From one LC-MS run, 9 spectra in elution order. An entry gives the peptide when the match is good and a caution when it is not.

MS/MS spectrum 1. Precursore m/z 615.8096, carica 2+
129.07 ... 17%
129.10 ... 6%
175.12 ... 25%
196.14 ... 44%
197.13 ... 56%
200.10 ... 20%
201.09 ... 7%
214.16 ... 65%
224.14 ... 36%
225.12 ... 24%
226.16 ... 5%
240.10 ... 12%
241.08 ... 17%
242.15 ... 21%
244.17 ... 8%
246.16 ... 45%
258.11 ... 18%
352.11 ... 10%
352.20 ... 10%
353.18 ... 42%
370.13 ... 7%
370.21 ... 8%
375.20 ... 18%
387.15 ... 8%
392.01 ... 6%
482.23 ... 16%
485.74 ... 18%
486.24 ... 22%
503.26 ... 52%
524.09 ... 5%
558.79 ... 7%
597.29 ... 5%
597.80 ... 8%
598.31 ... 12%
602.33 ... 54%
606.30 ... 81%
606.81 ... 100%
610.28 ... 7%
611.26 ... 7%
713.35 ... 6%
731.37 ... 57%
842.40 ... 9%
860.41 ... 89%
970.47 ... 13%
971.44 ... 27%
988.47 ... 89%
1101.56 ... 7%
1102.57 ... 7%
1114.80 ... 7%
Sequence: QLQEEVQEAR via the M+1 peak
Reliability: 0.99
Runners-up: none in contention
PTMs: none; Formula: C50H84N16O20; Order not shown by the fragments: none
Peak annotations: 175.12 = y(1) +R | 246.16 = y(2) +A | 375.20 = y(3) +E | 503.26 = y(4) +Q | 602.33 = y(5) +V | 731.37 = y(6) +E | 860.41 = y(7) +E | 988.47 = y(8) +Q | 1101.56 = y(9) +L | 242.15 = b(2) +QL | 370.21 = b(3) +Q | 486.24 = y(4)-NH3 | 713.35 = y(6)-H2O | 842.40 = y(7)-H2O | 970.47 = y(8)-H2O | 971.44 = y(8)-NH3 | 485.74 = y(8)-H2O++ | 224.14 = b(2)-H2O | 225.12 = b(2)-NH3 | 352.20 = b(3)-H2O | 353.18 = b(3)-NH3 | 482.23 = b(4)-NH3 | 610.28 = b(5)-H2O | 214.16 = a(2) | 606.30 = precursor-H2O++ | 201.09 = int(EA) | 240.10 = int(QE-H2O) | 258.11 = int(QE) | 387.15 = int(QEE) | 606.81 = precursor-H2O++ iso1 | 1102.57 = y(9) iso1

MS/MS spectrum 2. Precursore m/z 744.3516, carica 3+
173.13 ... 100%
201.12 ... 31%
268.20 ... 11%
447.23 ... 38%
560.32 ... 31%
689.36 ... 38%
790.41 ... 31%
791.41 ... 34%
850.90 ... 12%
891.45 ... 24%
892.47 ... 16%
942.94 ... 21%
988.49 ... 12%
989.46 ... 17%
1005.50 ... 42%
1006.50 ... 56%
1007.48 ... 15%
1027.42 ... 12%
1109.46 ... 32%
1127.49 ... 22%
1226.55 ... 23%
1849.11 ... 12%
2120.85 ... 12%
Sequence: SIEGSGHGGNETVNTTELSGGAR via the M+1 peak
Reliability: 0.85
Runners-up: another sequence or form, probability 0.15
PTMs: none; Formula: C88H144N30O38; Order not shown by the fragments: S1-I2, E3-V13, S19-R23
Peak annotations: 447.23 = y(5) | 560.32 = y(6) +L | 689.36 = y(7) +E | 790.41 = y(8) +T | 891.45 = y(9) +T | 1005.50 = y(10) +N | 201.12 = b(2) +SI | 1109.46 = b(12)-NH3 | 173.13 = a(2) | 791.41 = y(8) iso1 | 1006.50 = y(10) iso1

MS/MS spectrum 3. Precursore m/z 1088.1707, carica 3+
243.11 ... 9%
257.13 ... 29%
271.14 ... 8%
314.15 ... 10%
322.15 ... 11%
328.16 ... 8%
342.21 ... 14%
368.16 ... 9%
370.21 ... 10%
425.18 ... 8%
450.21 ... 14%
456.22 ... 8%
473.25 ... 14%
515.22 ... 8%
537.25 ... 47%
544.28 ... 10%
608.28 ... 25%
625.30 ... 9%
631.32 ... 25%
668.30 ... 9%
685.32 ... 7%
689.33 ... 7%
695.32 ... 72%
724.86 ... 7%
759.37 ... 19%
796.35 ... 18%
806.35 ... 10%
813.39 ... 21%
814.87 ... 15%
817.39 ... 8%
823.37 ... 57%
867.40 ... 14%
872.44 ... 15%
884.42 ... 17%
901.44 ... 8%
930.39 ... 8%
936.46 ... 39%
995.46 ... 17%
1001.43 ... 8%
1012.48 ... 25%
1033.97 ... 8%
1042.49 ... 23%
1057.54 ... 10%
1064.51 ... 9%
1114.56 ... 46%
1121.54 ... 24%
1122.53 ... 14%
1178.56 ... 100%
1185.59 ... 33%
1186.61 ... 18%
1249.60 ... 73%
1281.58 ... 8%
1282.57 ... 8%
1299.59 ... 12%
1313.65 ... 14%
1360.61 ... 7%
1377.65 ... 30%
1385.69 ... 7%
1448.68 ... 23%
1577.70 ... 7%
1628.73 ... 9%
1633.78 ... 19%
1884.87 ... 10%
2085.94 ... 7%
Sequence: AQGISNNQAQGTEGSNAGGAAQAGGQLQSASQM[+15.9949]R via the M+1 peak
Reliability: 0.99
Runners-up: none in contention
PTMs: oxidation on M33; Formula: C126H209N47O53S; Order not shown by the fragments: A1-G3, S5-N7, G11-E13, G14-A17, G18-A20, M33-R34
Peak annotations: 322.15 = y(2) +M[+15.9949]R | 450.21 = y(3) +Q | 537.25 = y(4) +S | 608.28 = y(5) +A | 695.32 = y(6) +S | 823.37 = y(7) +Q | 936.46 = y(8) +L | 1064.51 = y(9) +Q | 1121.54 = y(10) +G | 1178.56 = y(11) +G | 1249.60 = y(12) +A | 625.30 = y(12)++ | 1377.65 = y(13) +Q | 689.33 = y(13)++ | 1448.68 = y(14) +A | 724.86 = y(14)++ | 1633.78 = y(17) +GGA | 817.39 = y(17)++ | 257.13 = b(3) +AQG | 370.21 = b(4) +I | 685.32 = b(7) +SNN | 813.39 = b(8) +Q | 884.42 = b(9) +A | 1012.48 = b(10) +Q | 1299.59 = b(13) +GTE | 1628.73 = b(17) | 1884.87 = b(21) | 473.25 = y(4)-CH4SO | 544.28 = y(5)-CH4SO | 631.32 = y(6)-CH4SO | 759.37 = y(7)-CH4SO | 806.35 = y(7)-NH3 | 1057.54 = y(10)-CH4SO | 1114.56 = y(11)-CH4SO | 1185.59 = y(12)-CH4SO | 1313.65 = y(13)-CH4SO | 1360.61 = y(13)-NH3 | 668.30 = b(7)-NH3 | 796.35 = b(8)-NH3 | 867.40 = b(9)-NH3 | 995.46 = b(10)-NH3 | 1281.58 = b(13)-H2O | 1282.57 = b(13)-NH3 | 342.21 = a(4) | 243.11 = int(NQ) | 271.14 = int(AAQ) | 314.15 = int(NQA) | 328.16 = int(QAQ)

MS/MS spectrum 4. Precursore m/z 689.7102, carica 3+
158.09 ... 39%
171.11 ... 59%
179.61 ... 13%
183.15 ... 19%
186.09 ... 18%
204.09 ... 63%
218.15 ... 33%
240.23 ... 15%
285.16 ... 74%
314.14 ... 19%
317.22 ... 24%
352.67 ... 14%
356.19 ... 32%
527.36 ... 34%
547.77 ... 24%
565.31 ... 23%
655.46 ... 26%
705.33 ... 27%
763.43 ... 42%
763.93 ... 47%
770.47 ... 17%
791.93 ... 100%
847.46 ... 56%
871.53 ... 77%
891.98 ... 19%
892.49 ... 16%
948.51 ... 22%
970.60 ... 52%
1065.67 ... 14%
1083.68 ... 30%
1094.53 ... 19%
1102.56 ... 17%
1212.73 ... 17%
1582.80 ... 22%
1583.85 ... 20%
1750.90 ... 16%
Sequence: AVNAQGPSEELVTDKPIVAK via the M+1 peak
Reliability: 0.99
Runners-up: none in contention
PTMs: none; Formula: C90H152N24O31; Order not shown by the fragments: A1-V2, P7-E9, P16-I17, A19-K20
Peak annotations: 218.15 = y(2) +AK | 317.22 = y(3) +V | 527.36 = y(5) +PI | 655.46 = y(6) +K | 770.47 = y(7) +D | 871.53 = y(8) +T | 970.60 = y(9) +V | 1083.68 = y(10) +L | 1212.73 = y(11) +E | 763.43 = y(14)++ +PSE | 791.93 = y(15)++ +G | 948.51 = y(18)++ +NAQ | 171.11 = b(2) +AV | 285.16 = b(3) +N | 356.19 = b(4) +A | 1065.67 = y(10)-H2O | 847.46 = y(16)-NH3++ | 158.09 = int(NA-CO) | 186.09 = int(NA) | 314.14 = int(NAQ) | 763.93 = y(14)++ iso1

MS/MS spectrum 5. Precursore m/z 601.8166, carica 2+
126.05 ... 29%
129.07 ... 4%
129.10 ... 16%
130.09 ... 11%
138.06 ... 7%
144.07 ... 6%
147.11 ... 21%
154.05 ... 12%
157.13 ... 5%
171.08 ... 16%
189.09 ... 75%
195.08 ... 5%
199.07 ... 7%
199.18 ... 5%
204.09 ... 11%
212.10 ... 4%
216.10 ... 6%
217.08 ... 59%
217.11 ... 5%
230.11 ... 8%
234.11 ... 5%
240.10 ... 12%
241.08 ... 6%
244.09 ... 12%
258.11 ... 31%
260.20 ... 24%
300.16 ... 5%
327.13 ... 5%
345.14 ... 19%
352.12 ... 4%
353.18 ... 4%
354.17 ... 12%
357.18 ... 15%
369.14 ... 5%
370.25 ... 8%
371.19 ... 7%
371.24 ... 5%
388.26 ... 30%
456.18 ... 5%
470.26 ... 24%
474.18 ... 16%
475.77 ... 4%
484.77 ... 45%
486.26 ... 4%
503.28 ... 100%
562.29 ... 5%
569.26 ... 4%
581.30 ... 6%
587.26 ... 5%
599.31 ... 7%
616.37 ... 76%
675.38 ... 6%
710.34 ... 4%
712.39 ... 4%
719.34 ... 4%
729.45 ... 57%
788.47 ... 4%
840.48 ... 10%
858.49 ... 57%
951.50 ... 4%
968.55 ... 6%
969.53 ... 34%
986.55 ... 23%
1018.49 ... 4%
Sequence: SEQELLN[+0.9840]QLK
Reliability: 0.99
Runners-up: none in contention
PTMs: deamidation on N7; Formula: C51H87N13O20; Order not shown by the fragments: S1-E2
Peak annotations: 147.11 = y(1) +K | 260.20 = y(2) +L | 388.26 = y(3) +Q | 503.28 = y(4) +N[+0.9840] | 616.37 = y(5) +L | 729.45 = y(6) +L | 858.49 = y(7) +E | 986.55 = y(8) +Q | 217.08 = b(2) +SE | 345.14 = b(3) +Q | 474.18 = b(4) +E | 587.26 = b(5) +L | 129.10 = y(1)-H2O | 130.09 = y(1)-NH3 | 370.25 = y(3)-H2O | 486.26 = y(4)-NH3 | 840.48 = y(7)-H2O | 968.55 = y(8)-H2O | 969.53 = y(8)-NH3 | 484.77 = y(8)-H2O++ | 199.07 = b(2)-H2O | 327.13 = b(3)-H2O | 456.18 = b(4)-H2O | 569.26 = b(5)-H2O | 189.09 = a(2) | 216.10 = int(N[+0.9840]Q-CO) | 230.11 = int(EQ-CO) | 240.10 = int(EQ-H2O) | 244.09 = int(N[+0.9840]Q) | 258.11 = int(EQ) | 353.18 = int(QEL-H2O) | 357.18 = int(LN[+0.9840]Q) | 371.19 = int(QEL) | 470.26 = int(LLN[+0.9840]Q)

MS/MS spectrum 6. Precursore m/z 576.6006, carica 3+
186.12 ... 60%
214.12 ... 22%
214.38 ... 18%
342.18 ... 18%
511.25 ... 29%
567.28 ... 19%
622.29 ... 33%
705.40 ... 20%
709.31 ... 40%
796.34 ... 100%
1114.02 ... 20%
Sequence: NVQLGGDTFSSSDW[+15.9949]AK
Reliability: 0.35
Runners-up: another sequence or form, probability 0.65
Peak annotations: 622.29 = y(5) | 709.31 = y(6) +S | 796.34 = y(7) +S | 214.12 = b(2) +NV | 342.18 = b(3) +Q | 186.12 = a(2)

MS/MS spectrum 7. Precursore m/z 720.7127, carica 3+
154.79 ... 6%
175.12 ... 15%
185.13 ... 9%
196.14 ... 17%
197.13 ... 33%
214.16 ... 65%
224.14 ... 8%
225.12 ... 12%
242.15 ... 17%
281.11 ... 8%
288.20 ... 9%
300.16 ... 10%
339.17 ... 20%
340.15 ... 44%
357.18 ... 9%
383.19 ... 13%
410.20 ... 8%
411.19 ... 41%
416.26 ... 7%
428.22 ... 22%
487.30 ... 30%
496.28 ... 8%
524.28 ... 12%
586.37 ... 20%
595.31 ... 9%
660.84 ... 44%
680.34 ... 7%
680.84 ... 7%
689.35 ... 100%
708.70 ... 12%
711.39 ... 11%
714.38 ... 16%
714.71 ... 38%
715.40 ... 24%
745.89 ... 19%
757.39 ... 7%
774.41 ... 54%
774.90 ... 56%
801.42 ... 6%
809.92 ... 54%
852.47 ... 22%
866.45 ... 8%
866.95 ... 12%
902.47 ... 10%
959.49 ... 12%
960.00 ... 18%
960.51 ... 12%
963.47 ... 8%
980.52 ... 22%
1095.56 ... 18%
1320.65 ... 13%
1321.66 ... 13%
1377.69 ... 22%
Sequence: QIDALAGLGPQDQHEVAQLR via the M+1 peak
Reliability: 0.99
Runners-up: none in contention
PTMs: none; Formula: C92H151N29O31; Order not shown by the fragments: Q1-I2, P10-Q11
Peak annotations: 175.12 = y(1) +R | 288.20 = y(2) +L | 416.26 = y(3) +Q | 487.30 = y(4) +A | 586.37 = y(5) +V | 715.40 = y(6) +E | 852.47 = y(7) +H | 980.52 = y(8) +Q | 1095.56 = y(9) +D | 1320.65 = y(11) +PQ | 660.84 = y(11)++ | 1377.69 = y(12) +G | 689.35 = y(12)++ | 745.89 = y(13)++ +L | 774.41 = y(14)++ +G | 809.92 = y(15)++ +A | 866.45 = y(16)++ +L | 959.49 = y(18)++ +DA | 242.15 = b(2) +QI | 357.18 = b(3) +D | 428.22 = b(4) +A | 680.34 = y(12)-H2O++ | 680.84 = y(12)-NH3++ | 801.42 = y(15)-NH3++ | 224.14 = b(2)-H2O | 225.12 = b(2)-NH3 | 339.17 = b(3)-H2O | 340.15 = b(3)-NH3 | 410.20 = b(4)-H2O | 411.19 = b(4)-NH3 | 524.28 = b(5)-NH3 | 595.31 = b(6)-NH3 | 214.16 = a(2) | 714.38 = precursor-H2O+++ | 714.71 = precursor-NH3+++ | 185.13 = int(AL) | 300.16 = int(IDA) | 774.90 = y(14)++ iso1 | 866.95 = y(16)++ iso1 | 960.00 = y(18)++ iso1 | 1321.66 = y(11) iso1

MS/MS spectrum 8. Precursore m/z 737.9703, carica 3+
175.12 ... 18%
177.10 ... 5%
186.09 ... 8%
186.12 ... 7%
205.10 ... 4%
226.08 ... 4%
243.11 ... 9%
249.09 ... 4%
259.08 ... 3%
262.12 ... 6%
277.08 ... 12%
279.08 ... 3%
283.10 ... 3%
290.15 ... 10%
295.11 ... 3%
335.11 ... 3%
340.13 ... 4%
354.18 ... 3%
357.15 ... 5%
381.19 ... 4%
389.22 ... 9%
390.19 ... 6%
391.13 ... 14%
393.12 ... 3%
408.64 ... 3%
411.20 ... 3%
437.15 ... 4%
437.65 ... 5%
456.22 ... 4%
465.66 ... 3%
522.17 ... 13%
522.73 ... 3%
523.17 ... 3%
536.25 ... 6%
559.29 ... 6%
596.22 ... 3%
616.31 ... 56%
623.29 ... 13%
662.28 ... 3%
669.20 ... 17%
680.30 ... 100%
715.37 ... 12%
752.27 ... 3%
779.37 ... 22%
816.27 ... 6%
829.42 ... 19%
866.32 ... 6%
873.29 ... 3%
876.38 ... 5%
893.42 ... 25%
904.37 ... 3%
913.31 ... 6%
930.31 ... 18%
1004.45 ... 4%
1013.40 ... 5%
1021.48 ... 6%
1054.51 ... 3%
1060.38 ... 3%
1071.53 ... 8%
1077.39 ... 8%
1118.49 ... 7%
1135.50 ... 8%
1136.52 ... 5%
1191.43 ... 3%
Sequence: MENMM[+31.9898]FGGFGGQNVGSM[+15.9949]VDR
Reliability: 0.35
Runners-up: M[+31.9898]ENMMFGGFGGQNVGSM[+15.9949]VDR, probability 0.35; MENM[+31.9898]MFGGFGGQNVGSM[+15.9949]VDR, probability 0.20
Localization is not certain.
Peak annotations for the first candidate: 175.12 = y(1) +R | 290.15 = y(2) +D | 389.22 = y(3) +V | 536.25 = y(4) +M[+15.9949] | 623.29 = y(5) +S | 680.30 = y(6) +G | 779.37 = y(7) +V | 390.19 = y(7)++ | 893.42 = y(8) +N | 1021.48 = y(9) +Q | 669.20 = b(5) | 816.27 = b(6) +F | 873.29 = b(7) +G | 930.31 = b(8) +G | 1077.39 = b(9) +F | 1191.43 = b(11) +GG | 559.29 = y(5)-CH4SO | 616.31 = y(6)-CH4SO | 715.37 = y(7)-CH4SO | 829.42 = y(8)-CH4SO | 876.38 = y(8)-NH3 | 1004.45 = y(9)-NH3 | 1071.53 = y(11)-CH4SO | 1118.49 = y(11)-NH3 | 177.10 = int(FG-CO) | 186.09 = int(GQ) | 205.10 = int(FG) | 243.11 = int(QN) | 262.12 = int(FGG) | 357.15 = int(GGQN)

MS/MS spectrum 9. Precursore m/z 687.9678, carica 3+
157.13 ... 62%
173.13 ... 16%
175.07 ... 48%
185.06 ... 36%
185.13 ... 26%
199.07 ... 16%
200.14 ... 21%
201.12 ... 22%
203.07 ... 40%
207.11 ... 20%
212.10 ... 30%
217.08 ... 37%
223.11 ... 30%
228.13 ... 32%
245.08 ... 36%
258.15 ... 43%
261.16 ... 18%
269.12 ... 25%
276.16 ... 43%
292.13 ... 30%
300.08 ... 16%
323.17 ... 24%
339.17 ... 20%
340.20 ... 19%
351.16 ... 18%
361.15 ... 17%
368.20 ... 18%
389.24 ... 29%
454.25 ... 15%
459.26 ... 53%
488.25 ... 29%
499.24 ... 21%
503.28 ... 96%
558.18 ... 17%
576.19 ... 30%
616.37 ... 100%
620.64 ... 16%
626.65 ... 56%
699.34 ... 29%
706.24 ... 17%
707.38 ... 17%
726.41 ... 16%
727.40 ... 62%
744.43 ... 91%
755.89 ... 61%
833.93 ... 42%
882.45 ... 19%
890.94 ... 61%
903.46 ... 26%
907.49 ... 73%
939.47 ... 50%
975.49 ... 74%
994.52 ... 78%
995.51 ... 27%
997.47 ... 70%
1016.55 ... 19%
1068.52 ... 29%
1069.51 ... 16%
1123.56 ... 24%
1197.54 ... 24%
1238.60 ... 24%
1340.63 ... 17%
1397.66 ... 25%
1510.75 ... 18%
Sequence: DSN[+0.9840]GNSFTDESYQINIEK
Reliability: 0.85
Runners-up: another sequence or form, probability 0.15
PTMs: deamidation on N3; Formula: C86H128N22O37; Order not shown by the fragments: D1-S2, N3-S6, F7-T8, E17-K18
Peak annotations: 276.16 = y(2) +EK | 389.24 = y(3) +I | 503.28 = y(4) +N | 616.37 = y(5) +I | 744.43 = y(6) +Q | 907.49 = y(7) +Y | 454.25 = y(7)++ | 994.52 = y(8) +S | 1123.56 = y(9) +E | 1238.60 = y(10) +D | 203.07 = b(2) +DS | 576.19 = b(6) | 258.15 = y(2)-H2O | 726.41 = y(6)-H2O | 727.40 = y(6)-NH3 | 185.06 = b(2)-H2O | 300.08 = b(3)-H2O | 558.18 = b(6)-H2O | 706.24 = b(7)-NH3 | 175.07 = a(2) | 199.07 = int(TD-H2O) | 200.14 = int(IN-CO) | 217.08 = int(TD) | 228.13 = int(IN) | 245.08 = int(DE) | 292.13 = int(YQ)

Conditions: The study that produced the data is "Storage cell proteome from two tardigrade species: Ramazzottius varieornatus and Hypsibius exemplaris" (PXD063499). The study covers Ramazzottius varieornatus and Hypsibius exemplaris. Enzymatic digestion was performed using trypsin. Precursors were fragmented using HCD; instrument: Orbitrap Exploris 480.